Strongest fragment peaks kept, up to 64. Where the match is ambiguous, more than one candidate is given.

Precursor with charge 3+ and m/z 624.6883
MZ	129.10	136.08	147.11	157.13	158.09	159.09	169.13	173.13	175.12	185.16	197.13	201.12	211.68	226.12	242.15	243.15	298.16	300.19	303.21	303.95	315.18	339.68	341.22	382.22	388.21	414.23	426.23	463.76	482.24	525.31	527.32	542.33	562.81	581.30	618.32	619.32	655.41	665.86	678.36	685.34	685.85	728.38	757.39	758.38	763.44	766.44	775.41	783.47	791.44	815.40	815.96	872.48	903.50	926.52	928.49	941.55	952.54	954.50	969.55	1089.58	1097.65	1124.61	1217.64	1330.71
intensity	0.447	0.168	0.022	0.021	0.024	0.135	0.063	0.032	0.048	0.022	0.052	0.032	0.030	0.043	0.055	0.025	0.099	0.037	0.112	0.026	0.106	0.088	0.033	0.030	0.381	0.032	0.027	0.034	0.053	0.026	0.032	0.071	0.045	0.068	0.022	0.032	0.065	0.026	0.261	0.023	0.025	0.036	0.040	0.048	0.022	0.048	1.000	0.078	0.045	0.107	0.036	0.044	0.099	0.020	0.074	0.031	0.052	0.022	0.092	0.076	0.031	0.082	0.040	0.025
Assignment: KNSLVLQWKPPVYSGR - 99%
Formula: C87H138N24O22 | Precursor error: +0.7 ppm | Backbone bonds with an ion: 11 of 15 | Protein's organism: Mus musculus | Precursor neutral mass: 1871.043 Da | Order taken from the database: S3-V5, Y13-G15
Ion assignments: [(775.41, "y7"), (388.21, "y7^2"), (678.36, "y6"), (136.08, "imm Y"), (159.09, "imm W"), (315.18, "internal WK"), (903.50, "y8"), (969.55, "b8"), (339.68, "y6^2"), (783.47, "b7"), (1089.58, "y9"), (542.33, "b5"), (581.30, "y5"), (655.41, "b6"), (169.13, "internal PV-28"), (242.15, "internal LQ"), (482.24, "y4"), (197.13, "internal PV"), (766.44, "b7-17"), (175.12, "y1"), (758.38, "y7-17"), (872.48, "y15^2"), (226.12, "b2-17"), (757.39, "y7-18"), (1217.64, "y10"), (300.19, "internal SLV"), (341.22, "internal VLQ"), (173.13, "internal SL-28"), (414.23, "internal NSLV"), (201.12, "internal SL"), (941.55, "a8"), (1097.65, "b9"), (426.23, "b4-17"), (665.86, "y11^2"), (525.31, "b5-17"), (243.15, "b2"), (1330.71, "y11"), (158.09, "y1-17")]

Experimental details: This sample is of Mus musculus origin. Enzyme: trypsin. Mass spectrometer Q Exactive HF, fragmentation HCD.